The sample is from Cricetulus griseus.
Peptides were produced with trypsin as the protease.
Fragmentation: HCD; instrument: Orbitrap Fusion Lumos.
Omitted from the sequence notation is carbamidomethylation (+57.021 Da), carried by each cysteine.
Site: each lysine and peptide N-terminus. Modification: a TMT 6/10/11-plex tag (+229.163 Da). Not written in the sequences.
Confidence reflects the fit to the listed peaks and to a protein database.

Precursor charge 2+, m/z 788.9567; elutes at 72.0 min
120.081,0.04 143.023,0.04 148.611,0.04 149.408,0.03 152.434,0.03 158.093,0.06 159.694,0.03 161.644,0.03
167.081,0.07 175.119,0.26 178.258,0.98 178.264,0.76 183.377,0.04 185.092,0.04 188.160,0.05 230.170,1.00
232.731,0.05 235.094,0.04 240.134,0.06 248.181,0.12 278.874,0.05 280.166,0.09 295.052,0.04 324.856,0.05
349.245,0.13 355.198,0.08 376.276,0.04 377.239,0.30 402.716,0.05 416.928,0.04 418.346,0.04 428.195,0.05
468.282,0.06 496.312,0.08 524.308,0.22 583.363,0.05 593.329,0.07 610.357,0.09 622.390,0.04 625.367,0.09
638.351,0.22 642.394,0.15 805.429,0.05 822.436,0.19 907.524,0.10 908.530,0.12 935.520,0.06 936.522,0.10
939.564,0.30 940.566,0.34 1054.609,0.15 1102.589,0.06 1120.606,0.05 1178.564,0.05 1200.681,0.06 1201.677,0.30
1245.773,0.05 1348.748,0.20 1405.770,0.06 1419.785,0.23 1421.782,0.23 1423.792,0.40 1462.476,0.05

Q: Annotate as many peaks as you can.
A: 175.119 = y1 +R, 642.394 = y6, 939.564 = y9 +PSI, 1200.681 = y11 +FN, 377.239 = b1 +F, 524.308 = b2 +F, 638.351 = b3 +N, 822.436 = b5 +PS, 935.520 = b6 +I, 158.093 = y1-NH3, 625.367 = y6-NH3, 1102.589 = b8-NH3, 349.245 = a1, 496.312 = a2, 610.357 = a3, 907.524 = a6, 355.198 = int. PSLG, 468.282 = int. PSLGL, 120.081 = Imm-F, 230.170 = intact tag, 940.566 = y9 isotope

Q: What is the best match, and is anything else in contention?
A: FFNPSIPSLGLR
How sure: 99%

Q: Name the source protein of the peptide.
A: Glycerol-3-phosphate acyltransferase 1, mitochondrial (Gpam, A0A8C2MXE3), residues 78 to 89.